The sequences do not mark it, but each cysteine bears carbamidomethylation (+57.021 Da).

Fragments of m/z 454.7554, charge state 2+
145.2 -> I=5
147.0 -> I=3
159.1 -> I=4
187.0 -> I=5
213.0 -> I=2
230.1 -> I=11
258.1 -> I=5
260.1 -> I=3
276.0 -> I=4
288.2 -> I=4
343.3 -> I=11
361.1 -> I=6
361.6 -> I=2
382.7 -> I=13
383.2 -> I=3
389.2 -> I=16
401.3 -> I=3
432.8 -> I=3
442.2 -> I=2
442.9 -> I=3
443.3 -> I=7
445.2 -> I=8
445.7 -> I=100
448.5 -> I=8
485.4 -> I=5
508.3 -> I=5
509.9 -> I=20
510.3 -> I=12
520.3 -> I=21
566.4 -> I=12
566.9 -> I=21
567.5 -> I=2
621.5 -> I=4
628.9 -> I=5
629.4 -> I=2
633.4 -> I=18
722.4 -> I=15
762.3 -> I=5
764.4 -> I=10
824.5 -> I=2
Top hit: GETLFTLK
Certainty: 0.99
Formula: C42H69N9O13
Theoretical neutral mass: 907.5015 Da
Intensity explained: 47%
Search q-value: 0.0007
Residues whose order the peaks leave open: G1-E2, T6-L7
Peaks accounted for:
147.0 → y(1)
159.1 → a(2)
187.0 → b(2)
288.2 → b(3)
343.3 → y(3)-H2O
361.1 → y(3)
383.2 → b(4)-H2O
401.3 → b(4)
445.7 → prec-H2O 2+
508.3 → y(4)
520.3 → a(5)
722.4 → y(6)
762.3 → b(7)

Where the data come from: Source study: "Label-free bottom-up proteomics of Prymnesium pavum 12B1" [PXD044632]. The sample comes from Prymnesium parvum. Conditions of this sample: strain: 12B1; material: lyophilized cell pellet; extract: tryptic peptides (urea/SDS lysate). Protease used: trypsin. Fragment spectra were generated by CID and measured on Orbitrap Fusion. Expect fragment mass errors of up to 0.5 m/z.